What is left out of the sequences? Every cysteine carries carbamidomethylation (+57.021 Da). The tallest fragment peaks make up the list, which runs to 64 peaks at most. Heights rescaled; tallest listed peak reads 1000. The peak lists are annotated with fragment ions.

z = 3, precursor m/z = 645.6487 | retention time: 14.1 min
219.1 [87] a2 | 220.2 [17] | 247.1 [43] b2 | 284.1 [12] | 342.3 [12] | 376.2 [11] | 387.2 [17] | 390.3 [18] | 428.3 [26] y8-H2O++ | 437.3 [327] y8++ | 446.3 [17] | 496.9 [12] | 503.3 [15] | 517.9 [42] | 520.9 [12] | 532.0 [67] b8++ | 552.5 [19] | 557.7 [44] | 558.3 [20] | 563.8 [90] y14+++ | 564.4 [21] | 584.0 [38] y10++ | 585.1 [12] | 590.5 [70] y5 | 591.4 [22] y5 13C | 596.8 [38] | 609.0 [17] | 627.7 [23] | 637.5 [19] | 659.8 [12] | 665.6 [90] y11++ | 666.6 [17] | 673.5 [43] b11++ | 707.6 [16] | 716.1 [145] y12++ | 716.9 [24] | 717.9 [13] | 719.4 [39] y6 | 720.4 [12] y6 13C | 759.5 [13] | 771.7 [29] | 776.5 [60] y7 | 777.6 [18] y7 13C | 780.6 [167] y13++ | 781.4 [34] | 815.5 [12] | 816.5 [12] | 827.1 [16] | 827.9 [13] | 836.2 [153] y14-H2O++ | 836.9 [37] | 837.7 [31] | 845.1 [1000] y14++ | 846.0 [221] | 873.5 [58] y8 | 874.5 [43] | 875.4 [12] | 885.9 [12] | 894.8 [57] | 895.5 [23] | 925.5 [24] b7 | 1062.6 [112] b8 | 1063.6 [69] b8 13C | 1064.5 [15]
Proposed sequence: FVEETYRHPGESLQSR
How sure: confident, 99%
Modifications: none; Formula: C84H127N25O28; Calculated monoisotopic mass: 1933.9282 Da; Precursor mass error: -2.0 ppm; Neutral mass: 1933.924 Da

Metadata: Sampled organism(s): Trypanosoma brucei brucei TREU927. Sample conditions: strain: TREU927; material: affinity-purified mitoribosomal small subunit assembly intermediate. Digested with trypsin. These spectra were measured on LTQ Orbitrap Elite. Fragment tolerance: 0.5 m/z.